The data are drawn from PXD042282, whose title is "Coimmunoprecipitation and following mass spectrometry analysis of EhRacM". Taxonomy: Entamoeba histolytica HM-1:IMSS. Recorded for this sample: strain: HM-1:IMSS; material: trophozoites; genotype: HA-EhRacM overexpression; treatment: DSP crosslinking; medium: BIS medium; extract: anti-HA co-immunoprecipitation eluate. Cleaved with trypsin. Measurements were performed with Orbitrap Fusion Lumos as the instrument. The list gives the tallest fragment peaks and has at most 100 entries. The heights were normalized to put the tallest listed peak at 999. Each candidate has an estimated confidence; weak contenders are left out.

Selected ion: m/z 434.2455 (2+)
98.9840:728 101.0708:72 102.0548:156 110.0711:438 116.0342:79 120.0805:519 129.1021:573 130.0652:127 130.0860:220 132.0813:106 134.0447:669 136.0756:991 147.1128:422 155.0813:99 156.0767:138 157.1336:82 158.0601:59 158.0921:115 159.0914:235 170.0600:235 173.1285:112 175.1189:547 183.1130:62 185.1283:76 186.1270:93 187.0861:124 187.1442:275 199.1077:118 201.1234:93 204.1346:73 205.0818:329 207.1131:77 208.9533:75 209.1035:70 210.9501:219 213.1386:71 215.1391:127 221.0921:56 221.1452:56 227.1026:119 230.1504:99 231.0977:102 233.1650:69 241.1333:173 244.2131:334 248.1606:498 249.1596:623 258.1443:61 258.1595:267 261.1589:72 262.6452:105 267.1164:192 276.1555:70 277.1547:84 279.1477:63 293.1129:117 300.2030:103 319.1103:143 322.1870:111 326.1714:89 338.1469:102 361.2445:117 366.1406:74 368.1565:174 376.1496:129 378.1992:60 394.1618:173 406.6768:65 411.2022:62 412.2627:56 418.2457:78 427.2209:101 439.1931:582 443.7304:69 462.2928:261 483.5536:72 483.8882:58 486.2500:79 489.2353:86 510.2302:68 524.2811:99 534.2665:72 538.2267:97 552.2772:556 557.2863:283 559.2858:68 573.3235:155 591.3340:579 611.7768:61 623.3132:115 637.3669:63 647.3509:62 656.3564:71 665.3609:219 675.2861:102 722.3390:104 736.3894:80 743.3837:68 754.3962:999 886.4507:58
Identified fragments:
- 147.1128: y1 +K
- 248.1606: y2 +T
- 361.2445: y3 +I
- 462.2928: y4 +T
- 591.3340: y5 +E
- 754.3962: y6 +Y
- 277.1547: b2 +IY
- 129.1021: y1-H2O
- 130.0860: y1-NH3
- 230.1504: y2-H2O
- 573.3235: y5-H2O
- 736.3894: y6-H2O
- 489.2353: b4-H2O
- 249.1596: a2
- 378.1992: a3
- 376.1496: internal-YET-H2O
- 394.1618: internal-YET
- 102.0548: immonium E
- 136.0756: immonium Y
Best candidate: IYETITK [99%]
Molecular formula: C40H66N8O13; Monoisotopic mass: 866.4749 Da; Precursor mass error: +1.7 ppm; Intensity explained: 34%; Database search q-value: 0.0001; Source protein: Pep3/Vps18 beta-propeller domain-containing protein (EHI_040650, C4M5P4); Neutral mass: 866.476 Da; Stretches of unproven order: none
Apparently also in the isolation window: TEHAILAD, 2+, precursor 435.22. Ions: y1 134.0447, y2 205.0818, b2 231.0977, b3 368.1565, b4 439.1931, b5 552.2772, b6 665.3609